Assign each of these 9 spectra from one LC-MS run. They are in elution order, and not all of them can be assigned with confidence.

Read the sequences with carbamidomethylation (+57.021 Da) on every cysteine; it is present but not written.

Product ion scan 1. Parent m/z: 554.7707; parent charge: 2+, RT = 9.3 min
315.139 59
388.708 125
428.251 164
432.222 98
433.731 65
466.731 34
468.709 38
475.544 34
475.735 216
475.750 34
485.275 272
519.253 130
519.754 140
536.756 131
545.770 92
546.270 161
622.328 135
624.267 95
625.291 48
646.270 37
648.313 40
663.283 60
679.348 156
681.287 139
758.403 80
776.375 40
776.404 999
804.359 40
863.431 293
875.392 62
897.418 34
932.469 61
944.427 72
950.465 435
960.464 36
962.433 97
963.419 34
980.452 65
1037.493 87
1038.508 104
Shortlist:
  ASSSPGHGPPSK | 0.99
What each peak is:
428.251: y4+
485.275: y5+
622.328: y6+
679.348: y7+
776.404: y8+
388.708: y8++
863.431: y9+
432.222: y9++
950.465: y10+
475.735: y10++
1037.493: y11+
519.253: y11++
624.267: b7+
681.287: b8+
875.392: b10+
962.433: b11+
758.403: y8-H2O+
932.469: y10-H2O+
466.731: y10-H2O++
663.283: b8-H2O+
944.427: b11-H2O+
545.770: prec-H2O++
519.754: y11++ M+1

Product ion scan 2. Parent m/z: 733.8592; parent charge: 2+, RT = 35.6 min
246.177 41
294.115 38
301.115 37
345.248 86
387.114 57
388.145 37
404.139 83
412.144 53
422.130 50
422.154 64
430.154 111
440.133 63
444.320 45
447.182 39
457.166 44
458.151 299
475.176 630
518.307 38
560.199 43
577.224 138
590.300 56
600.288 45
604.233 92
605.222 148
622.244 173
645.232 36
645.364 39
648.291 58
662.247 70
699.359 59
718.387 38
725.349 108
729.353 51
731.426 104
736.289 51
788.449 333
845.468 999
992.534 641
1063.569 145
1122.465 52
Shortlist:
  DNSNFTCLVAIGR | 0.60
What each peak is:
788.449: y7+
560.199: b5-H2O+
662.247: b6-NH3+
725.349: prec-NH3++

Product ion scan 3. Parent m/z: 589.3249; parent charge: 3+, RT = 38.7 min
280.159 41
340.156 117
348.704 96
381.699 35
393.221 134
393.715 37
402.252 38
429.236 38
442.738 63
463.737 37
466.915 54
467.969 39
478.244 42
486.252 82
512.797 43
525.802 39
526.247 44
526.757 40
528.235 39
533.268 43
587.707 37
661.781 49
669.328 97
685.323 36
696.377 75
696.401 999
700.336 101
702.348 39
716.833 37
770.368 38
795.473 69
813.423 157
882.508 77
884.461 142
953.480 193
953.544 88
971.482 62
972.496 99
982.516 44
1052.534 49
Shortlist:
  AAVHTYGIASVPNQPLK | 0.90
What each peak is:
696.401: y6+
348.704: y6++
795.473: y7+
882.508: y8+
953.544: y9+
700.336: b7+
813.423: b8+
884.461: b9+
442.738: b9++
971.482: b10+
486.252: b10++
953.480: b10-H2O+
1052.534: b11-H2O+

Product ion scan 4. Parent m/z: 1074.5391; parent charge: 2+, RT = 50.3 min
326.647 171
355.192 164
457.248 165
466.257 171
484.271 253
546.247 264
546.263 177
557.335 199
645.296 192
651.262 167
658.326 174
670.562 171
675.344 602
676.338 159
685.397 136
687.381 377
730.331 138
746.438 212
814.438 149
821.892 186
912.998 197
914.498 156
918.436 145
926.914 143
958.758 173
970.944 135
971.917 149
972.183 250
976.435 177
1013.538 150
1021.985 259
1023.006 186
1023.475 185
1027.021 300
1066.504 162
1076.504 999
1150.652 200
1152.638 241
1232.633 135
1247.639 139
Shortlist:
  LPSSVLCGSSFQAEQPITAR | 0.90
What each peak is:
557.335: y5+
685.397: y6+
814.438: y7+
1013.538: y9+
1247.639: y11+
484.271: b5+
466.257: b5-H2O+

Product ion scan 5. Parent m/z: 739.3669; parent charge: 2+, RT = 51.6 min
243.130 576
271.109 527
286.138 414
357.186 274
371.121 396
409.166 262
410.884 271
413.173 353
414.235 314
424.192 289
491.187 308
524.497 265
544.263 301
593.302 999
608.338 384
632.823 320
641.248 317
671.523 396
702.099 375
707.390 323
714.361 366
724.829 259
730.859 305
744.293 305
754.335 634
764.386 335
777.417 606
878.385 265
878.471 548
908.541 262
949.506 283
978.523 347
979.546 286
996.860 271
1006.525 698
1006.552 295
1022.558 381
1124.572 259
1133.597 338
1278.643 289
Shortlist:
  LENDGATALAEAFR | 0.90
What each peak is:
593.302: y5+
777.417: y7+
878.471: y8+
949.506: y9+
1006.525: y10+
243.130: b2+
754.335: b8-H2O+
730.859: prec-NH3++

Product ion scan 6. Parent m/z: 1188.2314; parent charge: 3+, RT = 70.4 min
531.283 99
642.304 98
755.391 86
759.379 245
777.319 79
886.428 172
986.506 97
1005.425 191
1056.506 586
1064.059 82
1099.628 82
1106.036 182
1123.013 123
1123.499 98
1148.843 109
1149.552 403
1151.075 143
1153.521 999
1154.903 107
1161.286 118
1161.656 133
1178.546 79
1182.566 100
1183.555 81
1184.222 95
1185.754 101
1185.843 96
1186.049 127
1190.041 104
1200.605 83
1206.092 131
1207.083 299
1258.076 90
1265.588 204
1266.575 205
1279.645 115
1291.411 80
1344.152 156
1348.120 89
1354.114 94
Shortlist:
  IFEEEEVEFISVPVPEFADSDPANIVHDFNK | 0.90
What each peak is:
759.379: y6+
986.506: y8+
1056.506: y19++
1106.036: y20++
1149.552: y21++
1206.092: y22++
1279.645: y23++
1344.152: y24++
777.319: b6+
1005.425: b8+
1265.588: b10+
642.304: y5-H2O+
1182.566: prec-NH3+++

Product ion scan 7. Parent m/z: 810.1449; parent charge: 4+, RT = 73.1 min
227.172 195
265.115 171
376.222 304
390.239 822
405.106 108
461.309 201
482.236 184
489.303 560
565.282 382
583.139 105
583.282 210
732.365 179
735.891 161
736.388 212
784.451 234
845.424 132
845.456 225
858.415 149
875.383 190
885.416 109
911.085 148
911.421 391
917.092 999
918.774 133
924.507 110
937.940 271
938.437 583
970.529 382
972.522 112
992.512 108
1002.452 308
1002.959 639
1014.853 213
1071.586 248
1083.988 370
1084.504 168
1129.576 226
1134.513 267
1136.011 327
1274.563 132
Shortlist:
  LLYVPPTWTYECDEDLIHFLYDHLGK | 0.99
What each peak is:
732.365: y6+
845.456: y7+
992.512: y8+
1129.576: y9+
565.282: y9++
735.891: y12++
937.940: y15++
1002.452: y16++
1083.988: y17++
1134.513: y18++
917.092: y22+++
227.172: b2+
390.239: b3+
489.303: b4+
784.451: b7+
970.529: b8+
1071.586: b9+
461.309: a4+
265.115: int. TY
376.222: int. LYV
405.106: int. ECD
482.236: int. PPTW
583.282: int. PPTWT
736.388: y12++ M+1
938.437: y15++ M+1
1002.959: y16++ M+1

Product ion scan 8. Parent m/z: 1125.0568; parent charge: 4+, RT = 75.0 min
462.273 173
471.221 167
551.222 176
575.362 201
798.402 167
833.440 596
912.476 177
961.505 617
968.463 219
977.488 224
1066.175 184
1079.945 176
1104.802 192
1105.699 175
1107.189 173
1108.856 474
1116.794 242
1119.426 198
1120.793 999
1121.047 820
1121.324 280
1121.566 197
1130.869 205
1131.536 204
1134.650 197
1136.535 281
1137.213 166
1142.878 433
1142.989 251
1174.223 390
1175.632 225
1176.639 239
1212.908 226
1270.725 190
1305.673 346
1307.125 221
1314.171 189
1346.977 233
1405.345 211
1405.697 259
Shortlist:
  QGVDADINGLRQVLDNLTM(+15.99)EKSDLEMQYETLQEELMALK | 0.30
  QGVDADINGLRQVLDNLTMEKSDLEM(+15.99)QYETLQEELMALK | 0.30
What each peak is for the first candidate:
462.273: y4+
575.362: y5+
833.440: y7+
961.505: y8+
1175.632: y10+
798.402: y13++
968.463: y24+++
471.221: b5+
1121.566: b11-H2O+
1120.793: prec-NH3++++
1121.047: prec-NH3++++ M+1
1176.639: y10+ M+1

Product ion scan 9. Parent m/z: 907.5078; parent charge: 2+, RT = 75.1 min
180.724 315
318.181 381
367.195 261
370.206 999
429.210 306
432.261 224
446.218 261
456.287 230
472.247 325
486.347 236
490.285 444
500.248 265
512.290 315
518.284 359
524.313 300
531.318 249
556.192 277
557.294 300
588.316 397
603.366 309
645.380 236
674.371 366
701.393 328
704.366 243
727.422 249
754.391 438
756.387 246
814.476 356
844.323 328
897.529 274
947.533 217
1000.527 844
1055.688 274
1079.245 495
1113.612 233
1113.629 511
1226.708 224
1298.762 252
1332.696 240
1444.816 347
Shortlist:
  AAQVFALLFVTEYLTK | 0.90
What each peak is:
524.313: y4+
754.391: y6+
1000.527: y8+
1113.612: y9+
1226.708: y10+
1444.816: y12+
370.206: b4+
588.316: b6+
701.393: b7+
814.476: b8+
500.248: b5-NH3+
318.181: int. VFA

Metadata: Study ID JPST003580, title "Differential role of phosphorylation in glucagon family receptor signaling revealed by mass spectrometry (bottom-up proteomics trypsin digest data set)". The sample comes from Homo sapiens. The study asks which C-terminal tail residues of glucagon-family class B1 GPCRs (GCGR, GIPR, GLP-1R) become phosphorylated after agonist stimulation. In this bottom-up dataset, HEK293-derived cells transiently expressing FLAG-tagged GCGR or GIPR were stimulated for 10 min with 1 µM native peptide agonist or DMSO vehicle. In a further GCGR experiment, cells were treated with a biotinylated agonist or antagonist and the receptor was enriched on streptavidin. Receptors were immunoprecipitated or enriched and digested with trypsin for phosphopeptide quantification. The proteins were cleaved with trypsin.